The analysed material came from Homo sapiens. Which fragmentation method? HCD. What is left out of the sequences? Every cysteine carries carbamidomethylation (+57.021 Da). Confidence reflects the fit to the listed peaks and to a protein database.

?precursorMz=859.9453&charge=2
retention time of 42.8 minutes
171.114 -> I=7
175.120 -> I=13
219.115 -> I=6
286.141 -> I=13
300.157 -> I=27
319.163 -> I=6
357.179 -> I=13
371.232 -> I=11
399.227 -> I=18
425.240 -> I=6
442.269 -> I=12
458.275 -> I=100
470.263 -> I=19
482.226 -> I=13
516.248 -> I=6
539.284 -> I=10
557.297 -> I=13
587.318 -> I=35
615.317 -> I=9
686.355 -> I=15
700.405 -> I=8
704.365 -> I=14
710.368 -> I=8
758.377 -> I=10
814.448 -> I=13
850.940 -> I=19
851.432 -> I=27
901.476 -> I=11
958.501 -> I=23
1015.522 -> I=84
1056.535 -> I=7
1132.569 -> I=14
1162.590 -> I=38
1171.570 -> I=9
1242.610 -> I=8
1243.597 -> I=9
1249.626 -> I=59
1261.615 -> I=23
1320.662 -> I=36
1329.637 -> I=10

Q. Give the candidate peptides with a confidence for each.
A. LGEVASFGGSNIEPSVR (confidence 99%)

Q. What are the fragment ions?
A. {"b2": 171.114, "y1": 175.120, "internal GEV": 286.141, "b3": 300.157, "internal NIE": 357.179, "a4": 371.232, "b4": 399.227, "a5": 442.269, "y4": 458.275, "b5": 470.263, "b6-H2O": 539.284, "b6": 557.297, "y5": 587.318, "b7-H2O": 686.355, "y6": 700.405, "b7": 704.365, "y14++": 710.368, "y7": 814.448, "p-H2O++": 850.940, "p-NH3++": 851.432, "y8": 901.476, "y9": 958.501, "y10": 1015.522, "b12": 1132.569, "y11": 1162.590, "b13-H2O": 1243.597, "y12": 1249.626, "b13": 1261.615, "y13": 1320.662}

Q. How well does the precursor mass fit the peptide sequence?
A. The mass error is +7.3 ppm, as the calculated m/z is 859.9390.

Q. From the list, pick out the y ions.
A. y1, y4, y5, y6, y7, y8, y9, y10, y11, y12, y13 and y14.

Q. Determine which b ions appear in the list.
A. b2, b3, b4, b5, b6, b7, b12 and b13.